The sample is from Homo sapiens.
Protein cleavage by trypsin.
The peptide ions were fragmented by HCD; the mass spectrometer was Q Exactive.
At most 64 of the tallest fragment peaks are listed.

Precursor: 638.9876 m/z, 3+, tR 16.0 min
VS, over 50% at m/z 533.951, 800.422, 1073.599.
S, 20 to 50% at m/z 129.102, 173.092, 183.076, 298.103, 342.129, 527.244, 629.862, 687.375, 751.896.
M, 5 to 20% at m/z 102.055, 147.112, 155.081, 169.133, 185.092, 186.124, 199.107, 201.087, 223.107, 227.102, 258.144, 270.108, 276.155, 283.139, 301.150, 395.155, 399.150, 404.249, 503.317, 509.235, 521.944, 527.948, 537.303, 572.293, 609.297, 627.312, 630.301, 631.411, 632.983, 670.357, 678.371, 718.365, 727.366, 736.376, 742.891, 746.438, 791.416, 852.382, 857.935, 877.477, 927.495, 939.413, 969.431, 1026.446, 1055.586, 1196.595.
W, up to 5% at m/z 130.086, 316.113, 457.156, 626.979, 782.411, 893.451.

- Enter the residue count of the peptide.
  It contains 17 residues.

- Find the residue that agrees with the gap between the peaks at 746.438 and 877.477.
  The residue mass of methionine (M) is 131.040, which matches the gap of 131.039.

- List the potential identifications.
  EADPEDGKPVMDKVKEK
Confidence: firm

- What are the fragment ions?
  147.11,y1
276.16,y2
404.25,y3
503.32,y4
631.41,y5
746.44,y6
877.48,y7
1073.60,y9
537.30,y9++
629.86,y11++
687.38,y12++
751.90,y13++
800.42,y14++
533.95,y14+++
857.94,y15++
572.29,y15+++
893.45,y16++
201.09,b2
316.11,b3
129.10,y1-H2O
130.09,y1-NH3
258.14,y2-H2O
1055.59,y9-H2O
678.37,y12-H2O++
742.89,y13-H2O++
791.42,y14-H2O++
183.08,b2-H2O
298.10,b3-H2O
395.16,b4-H2O
102.06,a1
173.09,a2
632.98,parent-H2O+++
186.12,internal GK
199.11,internal PE-CO
227.10,internal PE
301.15,internal DGK
342.13,internal DPE
399.15,internal PEDG
457.16,internal DPED
527.24,internal PEDGK
670.36,internal PVMDKV
Probable second peptide in the scan: SYSSGGEDGYVR [z=2] - y5 609.30, y8 852.38, y9 939.41, y10 1026.45